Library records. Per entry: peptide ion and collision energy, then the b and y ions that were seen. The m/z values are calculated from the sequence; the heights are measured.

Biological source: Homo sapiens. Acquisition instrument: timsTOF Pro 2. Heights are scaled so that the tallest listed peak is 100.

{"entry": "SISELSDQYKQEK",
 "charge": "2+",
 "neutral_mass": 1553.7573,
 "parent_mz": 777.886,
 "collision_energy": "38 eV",
 "mz": [417.198, 823.431, 732.341, 532.309, 1267.616, 404.214, 1025.490, 938.458, 1279.616, 1354.649, 860.400, 1138.574],
 "ab": [100.0, 100.0, 92.8, 89.6, 72.8, 70.4, 64.8, 64.0, 58.4, 43.2, 38.4, 36.8],
 "annotation": ["b4", "y6", "b7", "y4", "y10", "y3", "y8", "y7", "b11", "y11", "b8", "y9"]}

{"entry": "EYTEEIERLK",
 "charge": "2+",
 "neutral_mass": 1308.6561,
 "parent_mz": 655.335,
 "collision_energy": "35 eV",
 "mz": [658.425, 416.298, 260.197, 1050.474, 916.510, 1017.557, 894.373, 394.161, 652.246, 545.341, 765.330, 1163.558, 787.467, 1180.621, 293.113],
 "ab": [100.0, 67.2, 62.8, 59.6, 58.4, 54.1, 48.6, 48.1, 45.4, 43.2, 37.2, 33.9, 32.8, 18.6, 16.9],
 "annotation": ["y5", "y3", "y2", "b8", "y7", "y8", "b7", "b3", "b5", "y4", "b6", "b9", "y6", "y9", "b2"]}

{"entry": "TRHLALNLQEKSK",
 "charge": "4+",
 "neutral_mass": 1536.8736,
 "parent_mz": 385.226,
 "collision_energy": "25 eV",
 "mz": [290.172, 423.738, 692.420, 403.735, 254.653, 310.174, 491.282, 696.391, 619.341, 806.463, 346.714, 395.215, 732.425, 1030.589, 362.240, 846.468, 515.798, 579.336, 460.277, 258.156, 508.299],
 "ab": [100.0, 67.0, 62.7, 56.7, 51.6, 50.8, 50.4, 46.0, 43.3, 38.9, 33.7, 32.9, 32.5, 31.0, 28.2, 27.8, 27.4, 21.8, 18.7, 12.3, 4.8],
 "annotation": ["b5^2", "y7^2", "b6", "b7^2", "b4^2", "y5^2", "y4", "b12^2", "y5", "b7", "b6^2", "b3", "y6", "y9", "y3", "y7", "y9^2", "b5", "b8^2", "b2", "b4"]}

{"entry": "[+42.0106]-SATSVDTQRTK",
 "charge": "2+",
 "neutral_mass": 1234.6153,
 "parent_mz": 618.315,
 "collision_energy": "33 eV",
 "mz": [389.167, 748.395, 847.463, 633.368, 404.262, 302.135, 988.469, 934.495, 532.320, 603.262],
 "ab": [100.0, 91.1, 90.4, 83.0, 65.2, 47.4, 47.4, 46.7, 40.0, 37.0],
 "annotation": ["b4", "y6", "y7", "y5", "y3", "b3", "b9", "y8", "y4", "b6"]}